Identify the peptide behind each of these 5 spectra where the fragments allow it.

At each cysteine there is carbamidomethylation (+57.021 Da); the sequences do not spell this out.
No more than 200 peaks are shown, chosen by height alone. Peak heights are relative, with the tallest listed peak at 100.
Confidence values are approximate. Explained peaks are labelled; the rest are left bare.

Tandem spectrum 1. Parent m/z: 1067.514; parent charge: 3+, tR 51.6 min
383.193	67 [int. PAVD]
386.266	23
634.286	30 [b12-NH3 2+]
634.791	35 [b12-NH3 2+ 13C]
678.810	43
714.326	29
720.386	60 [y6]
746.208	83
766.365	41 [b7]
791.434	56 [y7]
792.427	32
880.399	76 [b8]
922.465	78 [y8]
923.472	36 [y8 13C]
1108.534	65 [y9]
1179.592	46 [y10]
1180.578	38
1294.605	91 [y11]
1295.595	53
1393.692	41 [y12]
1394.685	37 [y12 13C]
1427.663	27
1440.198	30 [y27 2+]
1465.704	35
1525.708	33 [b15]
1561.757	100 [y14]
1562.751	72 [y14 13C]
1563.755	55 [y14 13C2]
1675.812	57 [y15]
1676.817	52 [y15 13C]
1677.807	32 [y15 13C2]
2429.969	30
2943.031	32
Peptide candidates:
1) LAHCAVNNPGSYAAVNPAVDAWMAGMMLLR (prob. 0.90)
Molecular formula: C139H218N40O39S4
Monoisotopic mass: 3199.5188 Da
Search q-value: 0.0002
From protein: Rhoptry kinase family protein ROP11 (Incomplete catalytic triad) (BN1205_068600, B9Q8A9)
Precursor neutral mass: 3199.520 Da

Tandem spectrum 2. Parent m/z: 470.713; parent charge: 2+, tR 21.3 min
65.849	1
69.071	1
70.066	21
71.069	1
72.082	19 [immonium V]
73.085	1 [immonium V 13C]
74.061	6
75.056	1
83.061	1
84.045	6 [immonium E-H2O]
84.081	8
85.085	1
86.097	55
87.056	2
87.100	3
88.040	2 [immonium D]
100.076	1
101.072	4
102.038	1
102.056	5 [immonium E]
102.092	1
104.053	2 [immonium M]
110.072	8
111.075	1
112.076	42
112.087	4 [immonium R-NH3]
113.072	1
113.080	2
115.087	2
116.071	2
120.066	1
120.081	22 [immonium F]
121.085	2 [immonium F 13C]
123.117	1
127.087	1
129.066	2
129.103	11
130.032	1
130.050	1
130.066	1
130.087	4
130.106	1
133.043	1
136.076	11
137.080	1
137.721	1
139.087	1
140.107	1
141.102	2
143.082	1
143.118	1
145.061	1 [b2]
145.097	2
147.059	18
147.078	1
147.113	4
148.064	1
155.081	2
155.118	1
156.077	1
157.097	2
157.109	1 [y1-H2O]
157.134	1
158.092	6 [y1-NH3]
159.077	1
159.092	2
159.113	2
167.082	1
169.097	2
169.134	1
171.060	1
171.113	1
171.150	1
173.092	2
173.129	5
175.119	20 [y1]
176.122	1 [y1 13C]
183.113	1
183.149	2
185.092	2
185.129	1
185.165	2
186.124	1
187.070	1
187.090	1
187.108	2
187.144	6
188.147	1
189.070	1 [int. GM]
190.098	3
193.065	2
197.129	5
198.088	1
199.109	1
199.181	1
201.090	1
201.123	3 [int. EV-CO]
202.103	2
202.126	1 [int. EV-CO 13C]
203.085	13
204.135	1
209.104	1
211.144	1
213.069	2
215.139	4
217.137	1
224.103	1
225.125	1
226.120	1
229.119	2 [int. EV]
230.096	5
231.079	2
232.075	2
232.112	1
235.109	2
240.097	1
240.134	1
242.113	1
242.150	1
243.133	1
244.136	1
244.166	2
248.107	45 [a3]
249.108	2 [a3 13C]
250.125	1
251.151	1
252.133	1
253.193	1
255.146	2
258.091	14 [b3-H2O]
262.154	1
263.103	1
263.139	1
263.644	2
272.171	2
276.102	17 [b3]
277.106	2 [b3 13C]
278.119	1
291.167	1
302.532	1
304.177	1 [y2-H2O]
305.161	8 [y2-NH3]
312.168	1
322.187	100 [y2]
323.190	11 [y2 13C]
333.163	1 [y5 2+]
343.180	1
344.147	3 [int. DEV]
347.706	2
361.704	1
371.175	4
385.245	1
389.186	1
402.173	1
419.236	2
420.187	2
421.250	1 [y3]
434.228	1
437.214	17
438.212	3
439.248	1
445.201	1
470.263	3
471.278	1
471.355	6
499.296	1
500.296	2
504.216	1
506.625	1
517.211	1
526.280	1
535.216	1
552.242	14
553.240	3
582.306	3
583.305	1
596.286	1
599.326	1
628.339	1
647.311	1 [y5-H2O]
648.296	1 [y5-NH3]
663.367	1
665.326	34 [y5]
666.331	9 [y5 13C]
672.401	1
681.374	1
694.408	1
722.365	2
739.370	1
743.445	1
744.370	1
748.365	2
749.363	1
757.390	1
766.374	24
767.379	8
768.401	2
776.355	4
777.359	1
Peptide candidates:
1) SGMDEVFR (prob. 0.75)
Precursor neutral mass: 939.411 Da

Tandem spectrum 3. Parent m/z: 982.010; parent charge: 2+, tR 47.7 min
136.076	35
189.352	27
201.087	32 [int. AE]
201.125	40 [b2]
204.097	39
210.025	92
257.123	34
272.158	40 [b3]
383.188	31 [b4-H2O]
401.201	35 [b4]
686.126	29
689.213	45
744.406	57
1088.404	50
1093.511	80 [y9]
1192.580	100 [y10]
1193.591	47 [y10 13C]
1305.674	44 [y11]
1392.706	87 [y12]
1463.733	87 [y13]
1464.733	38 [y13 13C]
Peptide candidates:
1) SLAEVASIVSETDIELMR (prob. 0.90)
Molecular formula: C83H143N21O31S
Monoisotopic mass: 1961.9980 Da
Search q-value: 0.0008
From protein: Putative vacuolar ATP synthase subunit d (BN1205_075430, A0A125YPI3)
Precursor neutral mass: 1962.005 Da

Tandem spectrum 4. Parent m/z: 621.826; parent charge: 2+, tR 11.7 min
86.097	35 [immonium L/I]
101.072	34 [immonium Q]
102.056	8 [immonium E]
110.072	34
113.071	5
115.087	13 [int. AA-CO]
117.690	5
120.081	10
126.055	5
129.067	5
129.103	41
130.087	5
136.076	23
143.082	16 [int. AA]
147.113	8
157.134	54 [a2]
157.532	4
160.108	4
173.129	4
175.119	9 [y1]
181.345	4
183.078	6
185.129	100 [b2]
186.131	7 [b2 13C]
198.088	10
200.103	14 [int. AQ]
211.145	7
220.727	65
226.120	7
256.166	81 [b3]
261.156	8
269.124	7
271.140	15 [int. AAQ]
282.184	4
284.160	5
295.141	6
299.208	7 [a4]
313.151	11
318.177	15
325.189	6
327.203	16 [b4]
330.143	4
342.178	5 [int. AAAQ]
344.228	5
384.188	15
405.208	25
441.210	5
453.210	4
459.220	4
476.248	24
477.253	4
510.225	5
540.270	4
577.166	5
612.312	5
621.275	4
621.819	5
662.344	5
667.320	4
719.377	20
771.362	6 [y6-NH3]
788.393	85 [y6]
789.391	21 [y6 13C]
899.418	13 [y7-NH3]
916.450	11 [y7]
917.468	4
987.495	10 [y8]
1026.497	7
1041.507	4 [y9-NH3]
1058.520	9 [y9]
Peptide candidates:
1) LAAAQLEDQQR (prob. 0.99)
Molecular formula: C51H87N17O19
Monoisotopic mass: 1241.6364 Da
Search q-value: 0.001
From protein: Glutamic acid-rich protein, putative (BN1205_082990, V4ZNF6)
Precursor neutral mass: 1241.637 Da

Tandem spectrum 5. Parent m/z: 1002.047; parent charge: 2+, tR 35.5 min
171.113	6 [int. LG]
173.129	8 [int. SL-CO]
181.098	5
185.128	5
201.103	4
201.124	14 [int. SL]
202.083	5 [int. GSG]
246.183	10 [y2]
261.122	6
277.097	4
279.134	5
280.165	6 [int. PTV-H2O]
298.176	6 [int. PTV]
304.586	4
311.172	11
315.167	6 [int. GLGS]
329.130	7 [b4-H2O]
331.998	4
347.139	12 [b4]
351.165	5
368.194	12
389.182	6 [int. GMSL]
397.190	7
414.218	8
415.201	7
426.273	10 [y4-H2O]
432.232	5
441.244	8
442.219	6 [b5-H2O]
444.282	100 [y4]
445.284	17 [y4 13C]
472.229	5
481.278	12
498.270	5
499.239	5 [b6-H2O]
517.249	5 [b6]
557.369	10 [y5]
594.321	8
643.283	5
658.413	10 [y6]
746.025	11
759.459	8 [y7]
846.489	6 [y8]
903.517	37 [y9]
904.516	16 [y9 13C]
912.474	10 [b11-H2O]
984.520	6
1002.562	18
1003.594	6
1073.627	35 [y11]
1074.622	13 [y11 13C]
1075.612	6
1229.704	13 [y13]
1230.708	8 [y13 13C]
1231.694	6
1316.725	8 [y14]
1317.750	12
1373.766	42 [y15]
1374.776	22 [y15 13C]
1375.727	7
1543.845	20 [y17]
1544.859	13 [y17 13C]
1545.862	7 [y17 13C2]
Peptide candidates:
1) AGMSLGLGSGVAVGSTTLPTVK (prob. 0.99)
Molecular formula: C86H151N23O29S
Monoisotopic mass: 2002.0769 Da
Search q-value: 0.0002
Precursor neutral mass: 2002.079 Da

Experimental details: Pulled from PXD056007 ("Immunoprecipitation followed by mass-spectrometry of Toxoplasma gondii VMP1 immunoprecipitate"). Organism(s): Toxoplasma gondii RH. Recorded for this sample: strain: RH TIR1; material: tachyzoites grown in human foreskin fibroblasts; genotype: parental (RHTIR1); treatment: no auxin (IAA); time: 48 h post-infection; extract: anti-HA immunoprecipitate. Digestion enzyme: trypsin. Fragmentation: HCD; instrument: Q Exactive HF.